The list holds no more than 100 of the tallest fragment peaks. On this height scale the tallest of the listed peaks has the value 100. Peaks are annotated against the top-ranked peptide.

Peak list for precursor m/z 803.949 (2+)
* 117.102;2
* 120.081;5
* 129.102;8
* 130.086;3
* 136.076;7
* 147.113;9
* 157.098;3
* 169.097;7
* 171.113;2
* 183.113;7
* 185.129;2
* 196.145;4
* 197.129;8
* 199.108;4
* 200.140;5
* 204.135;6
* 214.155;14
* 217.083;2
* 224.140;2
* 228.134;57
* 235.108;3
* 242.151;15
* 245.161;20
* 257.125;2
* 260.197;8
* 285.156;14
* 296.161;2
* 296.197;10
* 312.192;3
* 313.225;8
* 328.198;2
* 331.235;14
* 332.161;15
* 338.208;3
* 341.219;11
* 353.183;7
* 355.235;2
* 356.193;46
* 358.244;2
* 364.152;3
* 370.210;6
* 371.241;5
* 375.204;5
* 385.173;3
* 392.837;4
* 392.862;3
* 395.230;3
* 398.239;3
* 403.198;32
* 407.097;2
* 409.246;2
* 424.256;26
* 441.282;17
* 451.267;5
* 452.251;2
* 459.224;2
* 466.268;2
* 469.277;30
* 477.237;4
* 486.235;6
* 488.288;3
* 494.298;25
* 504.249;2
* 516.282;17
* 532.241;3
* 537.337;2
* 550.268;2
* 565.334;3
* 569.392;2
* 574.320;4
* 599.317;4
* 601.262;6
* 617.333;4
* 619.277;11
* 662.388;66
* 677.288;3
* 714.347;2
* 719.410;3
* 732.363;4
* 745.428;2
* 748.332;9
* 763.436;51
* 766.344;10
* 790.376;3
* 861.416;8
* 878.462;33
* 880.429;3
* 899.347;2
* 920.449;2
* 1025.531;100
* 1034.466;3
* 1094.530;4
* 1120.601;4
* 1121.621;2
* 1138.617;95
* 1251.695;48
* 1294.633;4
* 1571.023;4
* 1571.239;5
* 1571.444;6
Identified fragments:
ion	m/z
Imm-F	120.081
y1-H2O	129.102
y1-NH3	130.086
Imm-Y	136.076
y1	147.113
int. GV	157.098
int. PA	169.097
int. TP-CO	171.113
int. AI	185.129
int. TP	199.108
a3	200.140
int. QI-CO	214.155
int. DT	217.083
b3	228.134
int. AY	235.108
int. QI	242.151
y2	260.197
int. GVQ	285.156
y3-H2O	313.225
a4	328.198
y3	331.235
int. PAY	332.161
int. VQI	341.219
int. QII	355.235
b4	356.193
int. FDT	364.152
int. DTPA	385.173
int. GVQI	398.239
int. PAYA	403.198
a5	441.282
b5-H2O	451.267
b5-NH3	452.251
b5	469.277
int. IFDT	477.237
y4	494.298
int. PAYAI	516.282
y5	565.334
y6	662.388
y7-H2O	745.428
y7	763.436
y8	878.462
y9	1025.531
y10-H2O	1120.601
y10	1138.617
y11	1251.695
Putative peptide: AGVQIIFDTPAYAIK - confident, 99%
Molecular formula: C76H119N17O21; Monoisotopic mass: 1605.8766 Da; Intensity explained: 75%; Backbone bonds with an ion: 12 of 14; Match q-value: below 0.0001

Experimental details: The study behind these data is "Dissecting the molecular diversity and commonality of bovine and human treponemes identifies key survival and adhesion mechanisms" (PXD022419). Recorded for this sample: organism: Treponema phagedenis; material: cell pellet. The sample was digested using trypsin. Which instrument? Q Exactive.